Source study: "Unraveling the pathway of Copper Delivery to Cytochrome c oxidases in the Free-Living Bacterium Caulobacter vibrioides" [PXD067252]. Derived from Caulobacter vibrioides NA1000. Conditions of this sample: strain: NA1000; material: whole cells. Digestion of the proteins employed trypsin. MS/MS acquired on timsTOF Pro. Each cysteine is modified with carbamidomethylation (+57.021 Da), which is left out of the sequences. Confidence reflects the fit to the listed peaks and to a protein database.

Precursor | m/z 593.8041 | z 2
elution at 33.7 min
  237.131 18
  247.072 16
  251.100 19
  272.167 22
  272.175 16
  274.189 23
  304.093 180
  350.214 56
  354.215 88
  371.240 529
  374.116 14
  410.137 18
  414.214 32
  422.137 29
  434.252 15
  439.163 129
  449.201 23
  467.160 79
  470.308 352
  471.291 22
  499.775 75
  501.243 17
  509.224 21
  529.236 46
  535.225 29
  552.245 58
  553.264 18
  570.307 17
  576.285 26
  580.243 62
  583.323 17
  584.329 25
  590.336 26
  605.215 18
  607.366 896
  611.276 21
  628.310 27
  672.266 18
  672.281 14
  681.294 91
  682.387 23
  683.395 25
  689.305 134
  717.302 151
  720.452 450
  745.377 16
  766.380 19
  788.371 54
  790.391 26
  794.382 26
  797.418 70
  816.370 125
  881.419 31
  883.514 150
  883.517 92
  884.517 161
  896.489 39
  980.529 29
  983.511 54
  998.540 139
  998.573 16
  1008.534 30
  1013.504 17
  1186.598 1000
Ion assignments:
y2: 272.175
y3-NH3: 354.215
y3: 371.240
y4: 470.308
a6: 689.305
b6: 717.302
a7: 788.371
b7: 816.370
prec: 1186.598
Peptide candidates:
1. (ac)-MSNDRAVVPR (confidence 0.85)
2. something unlisted (confidence 0.15)
Modified residues: acetylation on the N-terminus; Formula: C48H83N17O16S; Share of listed intensity explained: 40%; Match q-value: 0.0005